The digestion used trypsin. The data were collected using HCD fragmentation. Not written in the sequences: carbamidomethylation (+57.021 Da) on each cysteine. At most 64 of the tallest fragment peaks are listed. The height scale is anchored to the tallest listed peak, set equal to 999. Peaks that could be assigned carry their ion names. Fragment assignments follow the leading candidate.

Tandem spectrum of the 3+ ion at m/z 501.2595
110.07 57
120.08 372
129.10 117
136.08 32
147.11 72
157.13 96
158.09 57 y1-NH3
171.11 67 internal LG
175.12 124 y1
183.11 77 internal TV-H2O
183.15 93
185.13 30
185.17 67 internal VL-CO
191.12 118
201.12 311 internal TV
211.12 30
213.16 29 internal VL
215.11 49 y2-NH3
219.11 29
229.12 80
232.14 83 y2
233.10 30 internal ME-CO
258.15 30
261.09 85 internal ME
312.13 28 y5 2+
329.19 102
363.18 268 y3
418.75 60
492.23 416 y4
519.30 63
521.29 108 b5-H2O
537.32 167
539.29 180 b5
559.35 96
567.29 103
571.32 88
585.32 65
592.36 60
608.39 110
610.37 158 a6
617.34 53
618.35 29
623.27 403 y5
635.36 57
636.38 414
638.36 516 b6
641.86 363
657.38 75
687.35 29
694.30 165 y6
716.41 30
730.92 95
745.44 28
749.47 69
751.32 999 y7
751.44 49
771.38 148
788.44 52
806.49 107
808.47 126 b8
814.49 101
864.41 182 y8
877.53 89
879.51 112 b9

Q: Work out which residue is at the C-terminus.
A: Arginine, R.

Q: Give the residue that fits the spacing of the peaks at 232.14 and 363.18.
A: It works out to 131.04, which fits methionine (M) (residue mass 131.04).

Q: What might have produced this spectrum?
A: [Acetyl]-ARPATVLGAMEMGR (secure)

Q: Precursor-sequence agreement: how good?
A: Taking 501.2586 as the calculated m/z, the error equals +1.7 ppm.

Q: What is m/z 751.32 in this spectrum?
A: The peak at m/z 751.32 belongs to y7, i.e. the last 7 residues (GAMEMGR), charge 1+.

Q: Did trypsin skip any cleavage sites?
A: There are none.